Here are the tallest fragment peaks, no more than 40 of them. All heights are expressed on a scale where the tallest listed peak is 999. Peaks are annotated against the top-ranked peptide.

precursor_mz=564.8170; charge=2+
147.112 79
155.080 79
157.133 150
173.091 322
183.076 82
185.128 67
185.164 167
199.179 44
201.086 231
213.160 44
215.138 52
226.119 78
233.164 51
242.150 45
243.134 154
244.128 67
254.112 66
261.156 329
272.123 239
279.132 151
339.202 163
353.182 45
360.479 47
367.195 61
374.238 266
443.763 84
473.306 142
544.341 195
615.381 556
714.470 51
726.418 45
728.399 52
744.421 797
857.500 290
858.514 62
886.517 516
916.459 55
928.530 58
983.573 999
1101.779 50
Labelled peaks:
- 147.112: y1 +K
- 261.156: y2 +N
- 374.238: y3 +L
- 473.306: y4 +V
- 544.341: y5 +A
- 615.381: y6 +A
- 744.421: y7 +E
- 857.500: y8 +L
- 201.086: b2 +EA
- 272.123: b3 +A
- 183.076: b2-18
- 254.112: b3-18
- 367.195: b4-18
- 173.091: a2
- 244.128: a3
- 157.133: int. AL-28
- 185.128: int. AL
- 185.164: int. VL-28
- 213.160: int. VL
- 215.138: int. LE-28
- 242.150: int. AAV
- 243.134: int. LE
Putative peptide: EAALEAAVLNK - 0.99
Modified residues: none
Chemical formula: C49H85N13O17
Monoisotopic mass: 1127.6186 Da
Cleavages seen: 9 of 10
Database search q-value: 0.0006
Protein match: Constitutive coactivator of PPAR-gamma-like protein 1 (FAM120A, Q9NZB2)
Protein positions: 1106-1116
Measured neutral mass: 1127.619 Da
Residues the ladder does not order: E1-A2

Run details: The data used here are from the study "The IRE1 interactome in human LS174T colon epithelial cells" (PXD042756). The sample analysed here came from Homo sapiens. Proteins were cut into peptides with trypsin. What were the spectra measured on? Q Exactive. Multiply charged fragments may be listed at their singly charged m/z, since the data were charge-deconvoluted.